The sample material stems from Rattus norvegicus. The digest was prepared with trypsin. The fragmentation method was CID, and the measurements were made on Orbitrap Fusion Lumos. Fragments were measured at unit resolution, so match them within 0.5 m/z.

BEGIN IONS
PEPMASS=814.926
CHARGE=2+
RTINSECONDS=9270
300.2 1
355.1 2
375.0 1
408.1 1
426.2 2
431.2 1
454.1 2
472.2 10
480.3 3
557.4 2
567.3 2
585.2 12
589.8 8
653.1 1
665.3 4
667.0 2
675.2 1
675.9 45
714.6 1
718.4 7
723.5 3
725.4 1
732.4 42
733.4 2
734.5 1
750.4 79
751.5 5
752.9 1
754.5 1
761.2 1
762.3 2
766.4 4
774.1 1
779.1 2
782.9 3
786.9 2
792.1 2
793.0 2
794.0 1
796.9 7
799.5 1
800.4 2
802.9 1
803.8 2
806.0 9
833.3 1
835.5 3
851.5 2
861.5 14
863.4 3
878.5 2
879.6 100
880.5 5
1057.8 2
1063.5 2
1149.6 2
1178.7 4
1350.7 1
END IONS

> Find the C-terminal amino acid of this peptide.
Phenylalanine (F)

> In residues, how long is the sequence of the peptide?
13 residues.

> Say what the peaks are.
- y(7), 750.4
- y(8), 863.4
- b(2), 480.3
- b(4), 665.3
- b(5), 766.4
- b(6), 879.6
- b(9), 1178.7
- b(9)^2, 589.8
- b(11)^2, 675.9
- b(12)^2, 732.4
- b(6)-H2O, 861.5
- a(6), 851.5
- parent-H2O^2, 806.0
- y(7) isotope, 751.5
- b(6) isotope, 880.5

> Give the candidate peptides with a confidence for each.
1. [TMT6plex]-IHGQTIPSDGDIF (very strong)